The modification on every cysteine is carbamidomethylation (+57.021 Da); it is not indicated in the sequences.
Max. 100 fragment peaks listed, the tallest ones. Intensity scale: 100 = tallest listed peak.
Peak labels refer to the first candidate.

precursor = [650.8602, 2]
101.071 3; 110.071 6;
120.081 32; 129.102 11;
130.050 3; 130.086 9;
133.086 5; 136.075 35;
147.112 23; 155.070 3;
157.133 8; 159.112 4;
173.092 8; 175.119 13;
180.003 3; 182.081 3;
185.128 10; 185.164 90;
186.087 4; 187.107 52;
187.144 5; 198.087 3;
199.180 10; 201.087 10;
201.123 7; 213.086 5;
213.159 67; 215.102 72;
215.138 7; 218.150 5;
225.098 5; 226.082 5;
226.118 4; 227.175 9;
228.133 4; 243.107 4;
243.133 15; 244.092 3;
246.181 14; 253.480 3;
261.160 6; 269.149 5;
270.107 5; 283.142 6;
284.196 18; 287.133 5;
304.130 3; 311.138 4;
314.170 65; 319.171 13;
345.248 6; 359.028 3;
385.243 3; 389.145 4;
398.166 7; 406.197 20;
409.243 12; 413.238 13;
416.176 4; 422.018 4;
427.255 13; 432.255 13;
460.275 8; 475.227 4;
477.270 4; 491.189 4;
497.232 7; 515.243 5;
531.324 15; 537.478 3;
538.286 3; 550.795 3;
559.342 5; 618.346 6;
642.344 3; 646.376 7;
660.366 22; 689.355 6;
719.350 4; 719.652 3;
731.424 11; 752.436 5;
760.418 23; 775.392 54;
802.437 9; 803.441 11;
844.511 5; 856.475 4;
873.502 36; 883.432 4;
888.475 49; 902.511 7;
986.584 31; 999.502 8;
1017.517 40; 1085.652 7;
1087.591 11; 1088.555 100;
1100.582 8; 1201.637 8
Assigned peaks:
y1 +R	175.119
y3 +GS	319.171
y4 +L	432.255
y5 +V	531.324
y6 +E	660.366
y7 +D	775.392
y8 +I	888.475
y9 +E	1017.517
y10 +A	1088.555
y11 +L	1201.637
b2 +VL	213.159
b3 +A	284.196
b4 +E	413.238
y9-H2O	999.502
a2	185.164
a4	385.243
parent-NH3 2+	642.344
int LAE	314.170
int LAEI	427.255
Proposed peptide: VLAEIDEVLGSR (prob. 99%)
Mods: none
Elemental formula: C56H97N15O20
Matched intensity: 45%
Protein: Cholesterol 24-hydroxylase-like (LOC116301076, A0A6P8IGZ1)

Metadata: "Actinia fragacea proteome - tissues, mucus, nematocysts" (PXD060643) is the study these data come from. The origin of the sample is Actinia fragacea. Experimental condition: material: nematocysts; extract: SDT buffer protein extract, trypsin digest. Digestion protease: trypsin. Which instrument? Q Exactive HF.